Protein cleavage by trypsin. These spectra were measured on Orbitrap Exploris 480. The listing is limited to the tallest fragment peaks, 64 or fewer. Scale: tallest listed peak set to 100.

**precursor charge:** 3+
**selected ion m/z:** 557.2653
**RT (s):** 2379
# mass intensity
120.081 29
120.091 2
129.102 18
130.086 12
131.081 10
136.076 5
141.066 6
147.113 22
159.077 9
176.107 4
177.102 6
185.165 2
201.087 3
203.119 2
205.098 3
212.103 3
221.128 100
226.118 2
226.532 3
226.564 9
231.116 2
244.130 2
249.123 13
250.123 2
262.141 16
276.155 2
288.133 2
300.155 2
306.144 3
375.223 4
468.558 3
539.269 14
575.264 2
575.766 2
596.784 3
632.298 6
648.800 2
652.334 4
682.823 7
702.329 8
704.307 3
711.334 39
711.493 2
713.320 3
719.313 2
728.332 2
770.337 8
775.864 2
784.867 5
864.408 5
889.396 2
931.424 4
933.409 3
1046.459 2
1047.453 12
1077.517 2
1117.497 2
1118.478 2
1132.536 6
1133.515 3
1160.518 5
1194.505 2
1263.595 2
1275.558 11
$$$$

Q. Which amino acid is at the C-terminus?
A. Lysine, written K.

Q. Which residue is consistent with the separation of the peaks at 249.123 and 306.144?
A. Between the peaks lies a gap of 57.021, matching glycine (G), for which the residue mass is 57.021.

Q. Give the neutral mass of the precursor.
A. Evaluating 3 × (m/z − 1.00728) gives 1668.774 Da.

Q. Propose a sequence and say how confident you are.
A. TFGTADGRPDYNLDK
Confidence: 99%

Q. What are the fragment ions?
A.
a2 221.13
y13^2+ 711.33
immonium F 120.08
y1 147.11
y1-H2O 129.10
y2 262.14
y9^2+ 539.27
b2 249.12
y1-NH3 130.09
int. GT-CO 131.08
int. GT 159.08
y13-H2O^2+ 702.33
y12^2+ 682.82
y11^2+ 632.30
int. FG-CO 177.10
int. GT-H2O 141.07
y7 864.41
immonium Y 136.08
y14^2+ 784.87
y5 652.33
y3 375.22
y10^2+ 596.78
b3 306.14
int. FG 205.10
y11 1263.60
y14-H2O^2+ 775.86
b3-H2O 288.13
y2-H2O 244.13

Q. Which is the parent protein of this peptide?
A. ABC-type dipeptide transport system, periplasmic component (Ferpe_0409, H9UAK6), residues 351 to 365.

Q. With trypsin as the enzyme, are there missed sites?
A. No site was missed.

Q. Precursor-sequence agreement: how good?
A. The deviation from the calculated m/z of 557.2654 is -0.2 ppm.

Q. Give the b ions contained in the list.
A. b2 and b3.